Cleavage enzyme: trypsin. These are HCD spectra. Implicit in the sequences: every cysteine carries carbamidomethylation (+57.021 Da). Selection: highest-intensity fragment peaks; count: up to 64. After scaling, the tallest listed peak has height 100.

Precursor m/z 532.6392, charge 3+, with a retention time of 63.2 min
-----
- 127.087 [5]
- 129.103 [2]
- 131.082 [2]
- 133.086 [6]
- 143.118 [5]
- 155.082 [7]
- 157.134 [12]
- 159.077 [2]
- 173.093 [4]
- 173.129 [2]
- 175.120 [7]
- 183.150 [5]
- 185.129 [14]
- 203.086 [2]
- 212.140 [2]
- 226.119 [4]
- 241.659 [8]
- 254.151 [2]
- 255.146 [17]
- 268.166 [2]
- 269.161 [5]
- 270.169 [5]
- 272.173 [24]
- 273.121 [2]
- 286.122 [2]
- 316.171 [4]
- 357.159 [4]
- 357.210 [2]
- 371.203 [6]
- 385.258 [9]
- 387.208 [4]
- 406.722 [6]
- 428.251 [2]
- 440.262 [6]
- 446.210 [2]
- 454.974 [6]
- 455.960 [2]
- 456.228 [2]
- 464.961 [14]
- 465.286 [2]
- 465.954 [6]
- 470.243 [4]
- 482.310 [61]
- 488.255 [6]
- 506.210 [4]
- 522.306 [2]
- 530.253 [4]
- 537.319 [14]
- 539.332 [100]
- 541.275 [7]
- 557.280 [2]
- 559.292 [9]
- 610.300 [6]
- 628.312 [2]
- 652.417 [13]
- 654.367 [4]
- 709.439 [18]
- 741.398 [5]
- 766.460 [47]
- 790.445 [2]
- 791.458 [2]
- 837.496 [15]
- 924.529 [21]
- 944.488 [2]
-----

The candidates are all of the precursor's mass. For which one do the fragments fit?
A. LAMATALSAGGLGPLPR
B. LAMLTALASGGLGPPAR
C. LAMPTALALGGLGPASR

A, that is, LAMATALSAGGLGPLPR.

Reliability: almost certain
Ions assigned:
m/z 539.332: y5
m/z 482.310: y4
m/z 766.460: y8
m/z 272.173: y2
m/z 924.529: y10
m/z 709.439: y7
m/z 255.146: y2-NH3
m/z 837.496: y9
m/z 185.129: b2
m/z 652.417: y6
m/z 157.134: a2
m/z 385.258: y3
m/z 559.292: b6
m/z 241.659: y4++
m/z 175.120: y1
m/z 155.082: internal GP
m/z 488.255: b5
m/z 270.169: y5++
m/z 127.087: internal GP-CO
m/z 741.398: b8-H2O
m/z 173.093: internal AT
m/z 316.171: b3
m/z 654.367: b7-H2O
m/z 387.208: b4
m/z 470.243: b5-H2O
m/z 131.082: internal SA-CO
m/z 203.086: internal AM
m/z 159.077: internal SA
m/z 273.121: internal SAGG
m/z 268.166: internal LGP
m/z 944.488: b11
m/z 522.306: y5-NH3
m/z 465.286: y4-NH3